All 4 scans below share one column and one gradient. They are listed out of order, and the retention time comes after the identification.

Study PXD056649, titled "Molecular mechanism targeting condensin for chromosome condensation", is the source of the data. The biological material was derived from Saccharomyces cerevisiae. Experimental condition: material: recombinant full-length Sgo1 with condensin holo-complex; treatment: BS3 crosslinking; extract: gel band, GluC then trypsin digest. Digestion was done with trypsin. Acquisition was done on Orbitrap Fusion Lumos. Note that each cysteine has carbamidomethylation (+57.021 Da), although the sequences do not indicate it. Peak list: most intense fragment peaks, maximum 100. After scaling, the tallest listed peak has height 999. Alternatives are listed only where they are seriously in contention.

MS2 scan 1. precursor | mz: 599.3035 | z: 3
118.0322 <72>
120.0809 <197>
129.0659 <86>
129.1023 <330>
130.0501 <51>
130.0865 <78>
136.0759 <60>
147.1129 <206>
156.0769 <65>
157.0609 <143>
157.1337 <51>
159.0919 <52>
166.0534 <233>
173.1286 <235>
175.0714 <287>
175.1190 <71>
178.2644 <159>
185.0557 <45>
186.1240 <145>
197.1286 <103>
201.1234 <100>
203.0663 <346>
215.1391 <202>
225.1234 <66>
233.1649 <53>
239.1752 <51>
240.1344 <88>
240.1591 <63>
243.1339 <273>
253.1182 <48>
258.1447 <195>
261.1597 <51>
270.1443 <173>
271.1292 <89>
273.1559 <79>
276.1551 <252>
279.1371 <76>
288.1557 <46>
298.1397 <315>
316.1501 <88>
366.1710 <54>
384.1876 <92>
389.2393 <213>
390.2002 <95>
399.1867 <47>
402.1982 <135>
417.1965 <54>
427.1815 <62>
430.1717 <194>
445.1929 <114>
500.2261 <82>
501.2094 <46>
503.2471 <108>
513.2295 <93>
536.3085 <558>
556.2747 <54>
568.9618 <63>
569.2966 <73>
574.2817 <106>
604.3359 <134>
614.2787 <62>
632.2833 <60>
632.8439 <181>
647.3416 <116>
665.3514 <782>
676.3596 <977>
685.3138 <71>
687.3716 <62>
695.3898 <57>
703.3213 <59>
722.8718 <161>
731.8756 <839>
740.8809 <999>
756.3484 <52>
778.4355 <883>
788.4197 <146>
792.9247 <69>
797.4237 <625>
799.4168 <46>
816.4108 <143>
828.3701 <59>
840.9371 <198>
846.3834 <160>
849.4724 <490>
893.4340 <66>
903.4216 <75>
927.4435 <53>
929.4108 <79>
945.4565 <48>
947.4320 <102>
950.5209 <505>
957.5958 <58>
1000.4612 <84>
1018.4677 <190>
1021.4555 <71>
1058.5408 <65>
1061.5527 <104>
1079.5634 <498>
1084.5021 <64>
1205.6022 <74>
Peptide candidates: {"N[Deamidated]SLESGKETALEFLEK": 0.99}
Annotated peaks: 120.0809 = imm F, 129.1023 = y_1-H2O, 130.0865 = y_1-NH3, 147.1129 = y_1, 173.1286 = int. SL-CO, 175.0714 = a_2, 185.0557 = b_2-H2O, 186.1240 = int. GK, 201.1234 = int. SL, 203.0663 = b_2, 215.1391 = int. LE-CO, 225.1234 = int. LE-H2O, 233.1649 = int. FL-CO, 243.1339 = int. LE, 258.1447 = y_2-H2O, 261.1597 = int. FL, 273.1559 = int. SGK, 276.1551 = y_2, 288.1557 = a_3, 298.1397 = b_3-H2O, 316.1501 = b_3, 389.2393 = y_3, 390.2002 = int. LEF, 402.1982 = int. ESGK, 417.1965 = a_4, 427.1815 = b_4-H2O, 445.1929 = b_4, 536.3085 = y_4, 604.3359 = y_10²⁺, 632.8439 = y_11²⁺, 647.3416 = y_5-H2O, 665.3514 = y_5, 676.3596 = y_12²⁺, 731.8756 = y_13-H2O²⁺, 740.8809 = y_13²⁺, 778.4355 = y_6, 788.4197 = y_14-H2O²⁺, 797.4237 = y_14²⁺, 828.3701 = b_8-H2O, 840.9371 = y_15²⁺, 846.3834 = b_8, 849.4724 = y_7, 947.4320 = b_9, 950.5209 = y_8, 1000.4612 = b_10-H2O, 1018.4677 = b_10, 1061.5527 = y_9-H2O, 1079.5634 = y_9
RT (min): 95.9

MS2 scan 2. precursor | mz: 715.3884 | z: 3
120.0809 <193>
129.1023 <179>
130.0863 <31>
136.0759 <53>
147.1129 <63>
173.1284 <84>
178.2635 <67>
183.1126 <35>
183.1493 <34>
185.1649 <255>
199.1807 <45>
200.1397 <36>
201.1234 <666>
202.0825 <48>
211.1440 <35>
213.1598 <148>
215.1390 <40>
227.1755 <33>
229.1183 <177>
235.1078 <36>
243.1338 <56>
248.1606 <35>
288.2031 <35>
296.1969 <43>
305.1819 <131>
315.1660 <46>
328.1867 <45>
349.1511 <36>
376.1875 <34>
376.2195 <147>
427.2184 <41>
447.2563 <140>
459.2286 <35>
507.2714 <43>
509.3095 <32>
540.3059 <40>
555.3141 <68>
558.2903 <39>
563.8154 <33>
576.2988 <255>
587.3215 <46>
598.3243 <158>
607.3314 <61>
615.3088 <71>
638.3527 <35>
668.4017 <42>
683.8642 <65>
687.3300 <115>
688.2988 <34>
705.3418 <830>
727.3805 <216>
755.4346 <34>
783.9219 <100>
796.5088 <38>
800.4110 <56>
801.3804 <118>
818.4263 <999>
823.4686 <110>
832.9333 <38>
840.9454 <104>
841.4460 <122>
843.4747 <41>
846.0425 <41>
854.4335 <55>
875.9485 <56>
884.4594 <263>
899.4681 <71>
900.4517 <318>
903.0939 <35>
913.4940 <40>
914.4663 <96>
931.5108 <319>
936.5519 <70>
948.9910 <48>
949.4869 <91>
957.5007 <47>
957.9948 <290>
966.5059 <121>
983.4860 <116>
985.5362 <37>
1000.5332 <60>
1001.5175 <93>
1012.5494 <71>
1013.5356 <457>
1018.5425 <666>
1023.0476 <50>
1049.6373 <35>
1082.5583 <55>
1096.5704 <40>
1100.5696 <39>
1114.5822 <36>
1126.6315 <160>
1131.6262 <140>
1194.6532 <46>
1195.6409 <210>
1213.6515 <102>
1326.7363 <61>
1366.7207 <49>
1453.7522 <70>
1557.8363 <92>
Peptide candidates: {"VLN[Deamidated]MKPSEILSLIEEAAGTK": 0.99}
Annotated peaks: 129.1023 = y_1-H2O, 130.0863 = y_1-NH3, 147.1129 = y_1, 173.1284 = int. LS-CO, 183.1126 = int. LS-H2O, 185.1649 = a_2, 199.1807 = int. IL-CO, 201.1234 = int. LS, 213.1598 = b_2, 215.1390 = int. EI-CO, 227.1755 = int. IL, 229.1183 = int. LN[Deamidated], 243.1338 = int. EI, 248.1606 = y_2, 305.1819 = y_3, 328.1867 = b_3, 376.2195 = y_4, 427.2184 = int. PSEI, 447.2563 = y_5, 459.2286 = b_4, 507.2714 = b_9²⁺, 540.3059 = int. PSEIL, 558.2903 = y_6-H2O, 563.8154 = b_10²⁺, 576.2988 = y_6, 587.3215 = b_5, 598.3243 = b_11-H2O²⁺, 607.3314 = b_11²⁺, 687.3300 = y_7-H2O, 705.3418 = y_7, 800.4110 = y_8-H2O, 818.4263 = y_8, 840.9454 = b_15-NH3²⁺, 841.4460 = b_15-NH3²⁺ iso1, 843.4747 = y_16²⁺, 900.4517 = b_8, 913.4940 = y_9-H2O, 931.5108 = y_9, 957.5007 = y_18-H2O²⁺, 957.9948 = y_18-NH3²⁺, 966.5059 = y_18²⁺, 985.5362 = a_9, 1000.5332 = y_10-H2O, 1001.5175 = y_10-NH3, 1013.5356 = b_9, 1018.5425 = y_10, 1023.0476 = y_19²⁺, 1131.6262 = y_11, 1195.6409 = b_11-H2O, 1213.6515 = b_11, 1326.7363 = b_12, 1557.8363 = y_15
RT (min): 126.4

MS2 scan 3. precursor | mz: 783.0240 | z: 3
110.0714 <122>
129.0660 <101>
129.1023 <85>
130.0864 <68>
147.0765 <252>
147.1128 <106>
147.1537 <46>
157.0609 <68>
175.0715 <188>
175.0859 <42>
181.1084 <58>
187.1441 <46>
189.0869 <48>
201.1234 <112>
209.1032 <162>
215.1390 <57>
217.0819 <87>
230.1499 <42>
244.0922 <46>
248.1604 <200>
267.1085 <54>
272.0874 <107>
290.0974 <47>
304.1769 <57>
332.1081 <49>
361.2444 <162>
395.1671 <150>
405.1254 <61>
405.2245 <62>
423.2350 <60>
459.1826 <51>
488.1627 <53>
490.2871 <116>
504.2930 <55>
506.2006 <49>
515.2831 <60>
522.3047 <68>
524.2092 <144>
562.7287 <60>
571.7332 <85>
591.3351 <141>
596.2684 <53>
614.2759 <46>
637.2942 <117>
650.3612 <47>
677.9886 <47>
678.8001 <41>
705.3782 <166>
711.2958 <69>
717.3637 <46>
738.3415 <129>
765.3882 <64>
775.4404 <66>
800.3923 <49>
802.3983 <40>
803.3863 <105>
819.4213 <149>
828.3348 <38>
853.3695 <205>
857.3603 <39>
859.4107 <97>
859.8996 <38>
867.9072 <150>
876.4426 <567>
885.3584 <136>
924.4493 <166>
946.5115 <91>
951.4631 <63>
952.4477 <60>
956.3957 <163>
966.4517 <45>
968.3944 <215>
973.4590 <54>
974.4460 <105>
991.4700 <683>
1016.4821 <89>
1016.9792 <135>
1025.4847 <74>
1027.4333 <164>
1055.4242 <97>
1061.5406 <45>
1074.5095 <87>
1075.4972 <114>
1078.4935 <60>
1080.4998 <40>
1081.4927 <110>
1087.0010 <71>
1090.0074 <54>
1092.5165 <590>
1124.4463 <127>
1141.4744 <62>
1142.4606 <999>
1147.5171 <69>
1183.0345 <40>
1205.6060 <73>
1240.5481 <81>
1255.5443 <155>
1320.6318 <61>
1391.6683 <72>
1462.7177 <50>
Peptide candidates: {"SSN[Deamidated]DTIEHAADITDGNNTELTK": 0.99}
Annotated peaks: 110.0714 = imm H, 129.1023 = y_1-H2O, 130.0864 = y_1-NH3, 147.0765 = a_2, 147.1128 = y_1, 157.0609 = b_2-H2O, 175.0715 = b_2, 181.1084 = int. HA-CO, 187.1441 = int. TI-CO, 189.0869 = int. DT-CO, 209.1032 = int. HA, 215.1390 = int. TI, 217.0819 = int. DT, 230.1499 = y_2-H2O, 248.1604 = y_2, 267.1085 = int. EH, 272.0874 = b_3-H2O, 290.0974 = b_3, 332.1081 = int. N[Deamidated]DT, 361.2444 = y_3, 395.1671 = int. HAAD, 405.1254 = b_4, 459.1826 = int. NNTE, 488.1627 = b_5-H2O, 490.2871 = y_4, 562.7287 = b_11-H2O²⁺, 571.7332 = b_11²⁺, 591.3351 = y_5, 678.8001 = b_13²⁺, 705.3782 = y_6, 800.3923 = y_15²⁺, 802.3983 = y_7-NH3, 819.4213 = y_7, 857.3603 = a_8, 859.4107 = y_8-NH3, 876.4426 = y_8, 885.3584 = b_8, 956.3957 = b_9, 973.4590 = y_9-H2O, 974.4460 = y_9-NH3, 991.4700 = y_9, 1027.4333 = b_10, 1074.5095 = y_10-H2O, 1075.4972 = y_10-NH3, 1078.4935 = y_20-NH3²⁺, 1087.0010 = y_20²⁺, 1092.5165 = y_10, 1124.4463 = b_11-H2O, 1142.4606 = b_11, 1205.6060 = y_11, 1255.5443 = b_12, 1320.6318 = y_12, 1391.6683 = y_13
RT (min): 69.7

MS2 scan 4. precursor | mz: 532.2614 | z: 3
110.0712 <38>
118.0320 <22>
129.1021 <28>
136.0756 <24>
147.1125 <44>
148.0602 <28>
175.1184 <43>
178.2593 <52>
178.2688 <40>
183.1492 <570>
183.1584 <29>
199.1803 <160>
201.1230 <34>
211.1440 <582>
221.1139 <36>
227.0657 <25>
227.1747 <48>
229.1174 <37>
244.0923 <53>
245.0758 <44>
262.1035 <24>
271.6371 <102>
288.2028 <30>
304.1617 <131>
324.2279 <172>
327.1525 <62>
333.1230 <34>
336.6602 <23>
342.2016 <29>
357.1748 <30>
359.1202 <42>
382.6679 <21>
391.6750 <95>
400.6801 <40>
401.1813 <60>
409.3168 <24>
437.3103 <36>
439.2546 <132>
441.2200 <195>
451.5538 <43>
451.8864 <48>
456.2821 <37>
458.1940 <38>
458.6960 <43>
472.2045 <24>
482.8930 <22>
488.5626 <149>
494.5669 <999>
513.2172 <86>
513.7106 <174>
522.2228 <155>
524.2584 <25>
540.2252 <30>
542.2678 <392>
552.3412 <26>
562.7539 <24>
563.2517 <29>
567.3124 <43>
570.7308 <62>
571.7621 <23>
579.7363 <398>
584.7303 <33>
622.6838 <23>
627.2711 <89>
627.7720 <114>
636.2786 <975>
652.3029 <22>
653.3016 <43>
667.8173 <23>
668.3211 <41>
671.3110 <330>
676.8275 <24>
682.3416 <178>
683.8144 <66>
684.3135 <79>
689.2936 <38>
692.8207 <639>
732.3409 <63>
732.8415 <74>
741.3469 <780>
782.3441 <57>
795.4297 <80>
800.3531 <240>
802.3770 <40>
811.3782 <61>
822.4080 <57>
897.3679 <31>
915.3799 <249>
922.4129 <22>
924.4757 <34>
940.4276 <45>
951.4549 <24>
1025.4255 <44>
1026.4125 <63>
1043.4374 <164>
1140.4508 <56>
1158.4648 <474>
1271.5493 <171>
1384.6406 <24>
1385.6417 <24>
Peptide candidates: {"IPLIDQDEETHRE": 0.99}
Annotated peaks: 110.0712 = imm H, 148.0602 = y_1, 183.1492 = a_2, 199.1803 = int. LI-CO, 201.1230 = int. ID-CO, 211.1440 = b_2, 221.1139 = y_3²⁺, 227.0657 = int. DE-H2O, 227.1747 = int. LI, 229.1174 = int. ID, 244.0923 = int. DQ, 245.0758 = int. DE, 271.6371 = y_4²⁺, 304.1617 = y_2, 324.2279 = b_3, 327.1525 = y_5-H2O²⁺, 342.2016 = int. LID, 357.1748 = int. IDQ, 359.1202 = int. DQD, 391.6750 = y_6-H2O²⁺, 400.6801 = y_6²⁺, 409.3168 = a_4, 437.3103 = b_4, 439.2546 = int. PLID, 441.2200 = y_3, 458.1940 = y_7²⁺, 458.6960 = y_7²⁺ iso1, 472.2045 = int. IDQD, 494.5669 = y_12³⁺, 513.2172 = y_8-H2O²⁺, 513.7106 = y_8-NH3²⁺, 522.2228 = y_8²⁺, 524.2584 = y_4-H2O, 542.2678 = y_4, 552.3412 = b_5, 567.3124 = int. PLIDQ, 570.7308 = y_9-H2O²⁺, 579.7363 = y_9²⁺, 627.2711 = y_10-H2O²⁺, 627.7720 = y_10-H2O²⁺ iso1, 636.2786 = y_10²⁺, 653.3016 = y_5-H2O, 671.3110 = y_5, 682.3416 = int. PLIDQD, 683.8144 = y_11-H2O²⁺, 684.3135 = y_11-NH3²⁺, 692.8207 = y_11²⁺, 732.3409 = y_12-H2O²⁺, 732.8415 = y_12-H2O²⁺ iso1, 741.3469 = y_12²⁺, 782.3441 = y_6-H2O, 795.4297 = b_7, 800.3531 = y_6, 897.3679 = y_7-H2O, 915.3799 = y_7, 924.4757 = b_8, 1025.4255 = y_8-H2O, 1026.4125 = y_8-NH3, 1043.4374 = y_8, 1140.4508 = y_9-H2O, 1158.4648 = y_9, 1271.5493 = y_10, 1384.6406 = y_11, 1385.6417 = y_11 iso1
RT (min): 60.7